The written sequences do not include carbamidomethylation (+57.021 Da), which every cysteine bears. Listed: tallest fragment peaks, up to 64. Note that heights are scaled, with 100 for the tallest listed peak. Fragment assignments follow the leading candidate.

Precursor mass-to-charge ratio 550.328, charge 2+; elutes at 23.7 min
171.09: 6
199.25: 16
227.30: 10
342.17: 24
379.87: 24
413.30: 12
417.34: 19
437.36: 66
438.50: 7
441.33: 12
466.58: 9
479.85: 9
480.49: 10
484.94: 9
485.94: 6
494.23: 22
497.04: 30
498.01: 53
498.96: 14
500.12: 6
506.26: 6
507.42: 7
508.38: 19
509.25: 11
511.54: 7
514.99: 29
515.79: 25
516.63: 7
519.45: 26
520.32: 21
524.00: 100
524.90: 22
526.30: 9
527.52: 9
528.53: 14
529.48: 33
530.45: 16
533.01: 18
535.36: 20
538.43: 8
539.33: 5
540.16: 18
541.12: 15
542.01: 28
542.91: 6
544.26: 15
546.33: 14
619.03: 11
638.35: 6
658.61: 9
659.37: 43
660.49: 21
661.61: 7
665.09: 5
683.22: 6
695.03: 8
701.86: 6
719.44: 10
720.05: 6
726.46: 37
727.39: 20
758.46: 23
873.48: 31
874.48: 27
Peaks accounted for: [(417.34, "y3 +NKR"), (546.33, "y4 +E"), (659.37, "y5 +L"), (758.46, "y6 +V"), (379.87, "y6²⁺"), (873.48, "y7 +D"), (437.36, "y7²⁺"), (227.30, "b2 +LL"), (342.17, "b3 +D"), (441.33, "b4 +V"), (199.25, "a2"), (413.30, "a4"), (660.49, "y5+i")]
Ranked matches:
1. LLDVLENKR (toss-up)
2. ILDVLENKR (long shot)
3. ILDVIENKR (long shot)
4. LLDVIENKR (long shot)
Leucine and isoleucine cannot be told apart here.

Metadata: Species of origin: Eubacterium limosum. Sample details: strain: ATCC 8486; material: cells; medium: defined medium with 50 mM proline betaine; treatment: growth substrate proline betaine. The digesting enzyme was trypsin. The spectra were recorded on Orbitrap Fusion. Fragment masses are of low resolution, good to about 0.5 m/z.